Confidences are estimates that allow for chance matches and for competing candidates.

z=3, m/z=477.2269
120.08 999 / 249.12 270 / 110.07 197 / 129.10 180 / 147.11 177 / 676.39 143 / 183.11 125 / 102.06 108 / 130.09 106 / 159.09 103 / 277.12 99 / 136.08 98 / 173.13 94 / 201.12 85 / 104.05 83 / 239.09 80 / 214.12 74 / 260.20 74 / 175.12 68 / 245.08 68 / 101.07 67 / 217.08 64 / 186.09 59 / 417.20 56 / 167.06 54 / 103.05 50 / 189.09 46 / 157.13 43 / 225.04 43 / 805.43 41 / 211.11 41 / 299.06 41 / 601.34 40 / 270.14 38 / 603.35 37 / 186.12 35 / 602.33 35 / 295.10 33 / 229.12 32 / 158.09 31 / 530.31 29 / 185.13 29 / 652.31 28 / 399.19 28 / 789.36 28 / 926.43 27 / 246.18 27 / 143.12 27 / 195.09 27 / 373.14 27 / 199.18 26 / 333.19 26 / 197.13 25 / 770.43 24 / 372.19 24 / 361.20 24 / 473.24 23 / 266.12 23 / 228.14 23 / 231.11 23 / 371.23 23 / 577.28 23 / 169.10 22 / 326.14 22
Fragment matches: 101.07: imm(Q), 102.06: imm(E), 110.07: imm(H), 120.08: imm(F), 129.10: y1-18, 130.09: y1-17, 147.11: y1, 159.09: imm(W), 195.09: internal HG, 201.12: internal EV-28, 211.11: internal EV-18, 228.14: internal VQ, 229.12: internal EV, 249.12: a2, 266.12: internal QH, 277.12: b2, 333.19: y2, 577.28: y9^2+, 652.31: y5, 926.43: y7
First choice: FEVQHHGDFWK (high)
PTMs: none; Monoisotopic mass: 1428.6575 Da; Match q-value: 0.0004; Measured neutral mass: 1428.659 Da

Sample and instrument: The proteins had been digested by trypsin. Peptides were fragmented with HCD.